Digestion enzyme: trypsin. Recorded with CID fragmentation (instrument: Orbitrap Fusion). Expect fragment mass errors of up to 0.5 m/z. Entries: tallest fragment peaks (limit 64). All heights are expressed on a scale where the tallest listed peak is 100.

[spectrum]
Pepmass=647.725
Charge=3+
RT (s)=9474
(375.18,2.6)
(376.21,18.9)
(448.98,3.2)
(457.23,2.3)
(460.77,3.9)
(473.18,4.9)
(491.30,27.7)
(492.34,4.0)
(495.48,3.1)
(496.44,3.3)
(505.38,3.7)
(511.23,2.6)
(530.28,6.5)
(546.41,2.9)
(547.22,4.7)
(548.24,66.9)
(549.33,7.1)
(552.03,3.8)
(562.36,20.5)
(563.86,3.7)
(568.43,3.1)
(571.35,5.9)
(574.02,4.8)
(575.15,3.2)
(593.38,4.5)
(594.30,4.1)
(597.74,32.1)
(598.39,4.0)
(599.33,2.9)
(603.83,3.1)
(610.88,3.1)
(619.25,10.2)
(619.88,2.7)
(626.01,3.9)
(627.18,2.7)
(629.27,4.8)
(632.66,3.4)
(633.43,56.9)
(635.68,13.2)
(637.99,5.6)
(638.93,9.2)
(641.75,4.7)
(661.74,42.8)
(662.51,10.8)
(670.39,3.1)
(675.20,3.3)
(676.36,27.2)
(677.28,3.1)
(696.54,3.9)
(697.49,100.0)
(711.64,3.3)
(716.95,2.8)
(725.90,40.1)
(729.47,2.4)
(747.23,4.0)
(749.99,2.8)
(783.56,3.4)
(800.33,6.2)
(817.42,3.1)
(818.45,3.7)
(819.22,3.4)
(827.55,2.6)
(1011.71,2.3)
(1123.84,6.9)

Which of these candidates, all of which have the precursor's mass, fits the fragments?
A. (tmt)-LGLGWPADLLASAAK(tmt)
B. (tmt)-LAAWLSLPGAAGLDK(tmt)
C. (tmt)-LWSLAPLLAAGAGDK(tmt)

Option C: (tmt)-LWSLAPLLAAGAGDK(tmt). The matched b and y ions number 4 for A, 5 for B and 11 for C.

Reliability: 0.99
Fragment annotation: b12(2+) at 697.49, y3 at 548.24, b10(2+) at 633.43, b11(2+) at 661.74, b13(2+) at 725.90, b9(2+) at 597.74, y2 at 491.30, y5 at 676.36, b8(2+) or y10-H2O(2+) at 562.36, y1 at 376.21, y4 at 619.25, y3 iso1 at 549.33, y3-H2O at 530.28, y10(2+) at 571.35, y6 at 747.23, y2 iso1 at 492.34, y7 at 818.45, y5 iso1 at 677.28, b2-H2O at 511.23